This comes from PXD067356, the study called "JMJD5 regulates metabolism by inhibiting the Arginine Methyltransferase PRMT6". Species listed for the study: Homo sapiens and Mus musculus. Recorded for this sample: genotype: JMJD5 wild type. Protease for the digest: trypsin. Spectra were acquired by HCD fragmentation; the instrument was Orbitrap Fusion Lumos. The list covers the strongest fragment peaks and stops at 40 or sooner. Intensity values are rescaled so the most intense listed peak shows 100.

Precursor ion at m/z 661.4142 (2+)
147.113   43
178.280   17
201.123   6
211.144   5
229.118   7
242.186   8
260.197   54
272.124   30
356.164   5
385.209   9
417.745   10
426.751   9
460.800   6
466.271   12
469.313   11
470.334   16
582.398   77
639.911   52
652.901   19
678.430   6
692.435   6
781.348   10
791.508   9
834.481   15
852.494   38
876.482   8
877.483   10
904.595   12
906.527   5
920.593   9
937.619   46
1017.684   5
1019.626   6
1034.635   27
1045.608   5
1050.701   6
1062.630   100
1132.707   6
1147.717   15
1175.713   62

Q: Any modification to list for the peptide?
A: Modified: yes (carbamylation on the N-terminus).

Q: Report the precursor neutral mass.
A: First m/z − 1.00728, then × 2: 1320.814 Da.

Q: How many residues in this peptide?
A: A total of 11 residues.

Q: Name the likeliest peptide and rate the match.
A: (carb)-DLLPRLTPILK
P(correct): 85%

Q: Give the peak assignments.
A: {"1062.630": "b9+", "582.398": "y10++", "1175.713": "b10+", "260.197": "y2+", "937.619": "y8+", "147.113": "y1+", "852.494": "b7+", "272.124": "b2+", "1034.635": "a9+", "652.901": "precursor-NH3++", "470.334": "y4+", "834.481": "b7-H2O+", "1147.717": "a10+", "466.271": "b8-H2O++", "469.313": "y8++", "417.745": "b7-H2O++", "920.593": "y8-NH3+", "385.209": "b3+", "426.751": "b7++", "242.186": "y2-H2O+", "1050.701": "y9+", "678.430": "PRLTPI internal", "460.800": "y8-NH3++", "1045.608": "b9-NH3+", "211.144": "LP internal"}

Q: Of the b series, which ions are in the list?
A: b2, b3, b7, b9 and b10.

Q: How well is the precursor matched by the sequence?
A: The calculated m/z is 661.4137, so the error is +0.7 ppm.